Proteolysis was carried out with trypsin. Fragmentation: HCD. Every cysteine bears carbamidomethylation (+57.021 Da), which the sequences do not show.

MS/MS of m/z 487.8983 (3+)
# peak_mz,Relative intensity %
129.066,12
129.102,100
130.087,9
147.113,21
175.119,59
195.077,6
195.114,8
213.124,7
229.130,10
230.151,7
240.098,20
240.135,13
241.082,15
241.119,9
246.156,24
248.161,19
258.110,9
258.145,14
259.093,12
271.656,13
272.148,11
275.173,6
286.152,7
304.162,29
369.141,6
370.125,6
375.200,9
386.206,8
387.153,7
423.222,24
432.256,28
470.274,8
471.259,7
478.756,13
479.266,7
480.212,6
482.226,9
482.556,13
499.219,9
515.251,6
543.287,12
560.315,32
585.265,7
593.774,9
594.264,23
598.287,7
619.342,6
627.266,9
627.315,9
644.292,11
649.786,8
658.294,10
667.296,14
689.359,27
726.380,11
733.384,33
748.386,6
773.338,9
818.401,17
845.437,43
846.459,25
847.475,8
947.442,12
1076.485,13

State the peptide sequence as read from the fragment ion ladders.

Precursor (3+) at m/z 487.8983: neutral mass 1460.673 Da.

The y series is read from the C-terminus and starts from water plus a proton (19.018):
y1 175.119: +156.101 = R
y2 304.162: +129.043 = E
y3 432.256: +128.094 = K
y4 560.315: +128.059 = Q
y5 689.359: +129.044 = E
y6 818.401: +129.042 = E
y7 947.442: +129.041 = E
y8 1076.485: +129.043 = E
Subtract the last y ion from the whole peptide (MH+): 385.20 = an open gap

b ions read from the N-terminal end; the starting point is a proton (1.007):
b2 258.145: +257.138 = possibly E + K, or R + T
b3 386.206: +128.061 = Q
b4 515.251: +129.045 = E
b5 644.292: +129.041 = E
b6 773.338: +129.046 = E

That gives (257.138 Da)QEEEEQKER; these steps do not settle the rest.

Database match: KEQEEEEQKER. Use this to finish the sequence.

257.138 = KE (calculated 257.138)
Total: 1460.674 Da calculated, 1460.673 Da from the precursor.

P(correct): 0.99
Ions assigned: y1 (175.119), a2 (230.151), internal-EQ-H2O (240.098), b2-H2O (240.135), internal-EE-H2O (241.082), b2-NH3 (241.119), internal-EQ (258.110), b2 (258.145), internal-EE (259.093), y4-H2O^2 (271.656), y4-NH3^2 (272.148), y2-H2O (286.152), y2 (304.162), internal-EQE-H2O (369.141), b3 (386.206), internal-EQE (387.153), y3 (432.256), precursor-NH3^3 (482.226), precursor-NH3^3+i (482.556), b4 (515.251), y4-NH3 (543.287), y4 (560.315), y9-H2O^2 (593.774), y9-NH3^2 (594.264), b5-NH3 (627.266), b5 (644.292), y10-H2O^2 (658.294), y10^2 (667.296), y5 (689.359), b6 (773.338), y6 (818.401), y7 (947.442), y8 (1076.485)